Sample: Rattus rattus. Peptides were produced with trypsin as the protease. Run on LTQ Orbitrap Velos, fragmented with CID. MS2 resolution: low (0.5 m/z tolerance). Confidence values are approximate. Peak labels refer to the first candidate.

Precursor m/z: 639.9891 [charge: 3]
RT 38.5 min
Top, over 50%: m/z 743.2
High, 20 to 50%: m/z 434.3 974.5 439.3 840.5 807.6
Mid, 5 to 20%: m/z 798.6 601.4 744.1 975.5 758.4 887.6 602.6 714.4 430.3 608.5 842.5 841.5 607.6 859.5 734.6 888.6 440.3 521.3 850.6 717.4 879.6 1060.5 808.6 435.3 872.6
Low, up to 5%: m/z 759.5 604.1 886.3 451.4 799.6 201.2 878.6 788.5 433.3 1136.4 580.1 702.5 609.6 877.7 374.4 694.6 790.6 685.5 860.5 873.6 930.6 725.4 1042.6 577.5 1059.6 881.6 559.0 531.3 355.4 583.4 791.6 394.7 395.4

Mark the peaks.
ion	m/z
y8++	430.3
y12++	601.4
y15++ +PGE	743.2
b1 +(itraq8)-E	434.3
b4 +PGE	717.4
b5 +A	788.5
b7 +AA	930.6
b15++	872.6
y6-NH3	714.4
y8-NH3 or b6-NH3	842.5
b1 M+1	435.3

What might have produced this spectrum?
(itraq8)-EPGEAAAEGAAEEARR
ID confidence: near certain, 99%

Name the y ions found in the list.
y8, y12 and y15.

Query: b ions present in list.
b1, b4, b5, b7 and b15.

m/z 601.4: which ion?
m/z 601.4, ion y12++, the last 12 residues (AAAEGAAEEARR), charge 2+.

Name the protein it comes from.
Golgi resident protein GCP60 (Acbd3, Q7TNY6, Rattus norvegicus), residues 56 to 71.